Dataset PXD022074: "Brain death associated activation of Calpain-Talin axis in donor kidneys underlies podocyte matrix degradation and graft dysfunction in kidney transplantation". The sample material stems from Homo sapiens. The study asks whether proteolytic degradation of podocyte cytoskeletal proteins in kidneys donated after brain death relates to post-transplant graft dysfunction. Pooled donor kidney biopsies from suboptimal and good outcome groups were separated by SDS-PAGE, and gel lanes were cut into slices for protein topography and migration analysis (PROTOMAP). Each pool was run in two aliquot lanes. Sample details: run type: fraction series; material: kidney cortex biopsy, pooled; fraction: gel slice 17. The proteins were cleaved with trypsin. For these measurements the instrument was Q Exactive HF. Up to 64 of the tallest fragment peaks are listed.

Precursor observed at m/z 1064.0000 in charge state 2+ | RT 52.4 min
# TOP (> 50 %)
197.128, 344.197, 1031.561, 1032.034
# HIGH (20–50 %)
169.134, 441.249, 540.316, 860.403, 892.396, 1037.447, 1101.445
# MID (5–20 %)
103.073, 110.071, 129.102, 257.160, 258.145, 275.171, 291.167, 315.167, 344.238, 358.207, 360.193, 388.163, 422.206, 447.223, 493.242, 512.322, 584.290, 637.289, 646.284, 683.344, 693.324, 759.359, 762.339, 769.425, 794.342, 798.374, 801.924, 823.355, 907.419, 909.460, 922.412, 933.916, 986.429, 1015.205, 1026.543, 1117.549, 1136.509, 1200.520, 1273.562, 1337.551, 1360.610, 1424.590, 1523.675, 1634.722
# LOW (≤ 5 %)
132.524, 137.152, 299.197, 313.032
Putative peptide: (+26)-LGFPVYSHVDYSNEAM(ox)QK - 0.90
Mods: an acetaldehyde adduct on the N-terminus and oxidation on M16
Calculated mass: 2125.9779 Da
Intensity explained: 66%
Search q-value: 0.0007
From protein: Glycine N-acyltransferase (GLYAT, Q6IB77)
Residues: 257-274
Taxon: Homo sapiens
Neutral mass: 2125.985 Da
Fragment assignments: {"197.128": "b2+", "344.197": "b3+", "540.316": "b5+", "892.396": "y15++", "441.249": "b4+", "1101.445": "y9+", "860.403": "y15-CH4SO++", "169.134": "a2+", "1037.447": "y9-CH4SO+", "1360.610": "y12-CH4SO+", "422.206": "y3+", "512.322": "a5+", "762.339": "y13-CH4SO++", "1523.675": "y13-CH4SO+", "275.171": "y2+", "1424.590": "y12+", "794.342": "y13++", "258.145": "y2-NH3+", "360.193": "internal PVY", "129.102": "y1-H2O+", "986.429": "y8+", "909.460": "b8-H2O+", "447.223": "internal PVYS", "493.242": "y4+", "823.355": "y7+", "257.160": "y2-H2O+", "1200.520": "y10+", "759.359": "y7-CH4SO+", "1026.543": "b9+", "388.163": "internal YSH", "1634.722": "b14+", "110.071": "imm. H", "358.207": "y3-CH4SO+"}